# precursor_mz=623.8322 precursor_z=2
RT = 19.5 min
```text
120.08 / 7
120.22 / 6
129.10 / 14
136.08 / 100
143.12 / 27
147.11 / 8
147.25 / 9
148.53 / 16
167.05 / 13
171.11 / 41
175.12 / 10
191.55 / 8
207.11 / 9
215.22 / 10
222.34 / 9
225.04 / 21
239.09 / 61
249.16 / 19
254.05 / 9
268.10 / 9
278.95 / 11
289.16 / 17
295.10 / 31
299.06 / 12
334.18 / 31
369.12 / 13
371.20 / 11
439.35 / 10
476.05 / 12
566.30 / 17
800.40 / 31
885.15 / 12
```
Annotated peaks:
136.08,imm. Y
171.11,b2
334.18,b3
800.40,y8
143.12,a2
566.30,y6
129.10,y1-H2O
147.11,y1
120.08,imm. F
Possible peptides: {"VAYLSFGPHAGK": "90%"}
Theoretical neutral mass: 1245.6506 Da
Precursor error: -0.6 ppm
Explained intensity: 45%
Bond coverage: 5 of 11
Measured neutral mass: 1245.650 Da
Order not fixed by the main ion series: V1-A2, S5-F6, G7-G11

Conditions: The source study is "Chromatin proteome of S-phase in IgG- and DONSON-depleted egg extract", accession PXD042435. Species: Xenopus laevis. enzyme=trypsin. Mass spectrometer used: Orbitrap Fusion Lumos.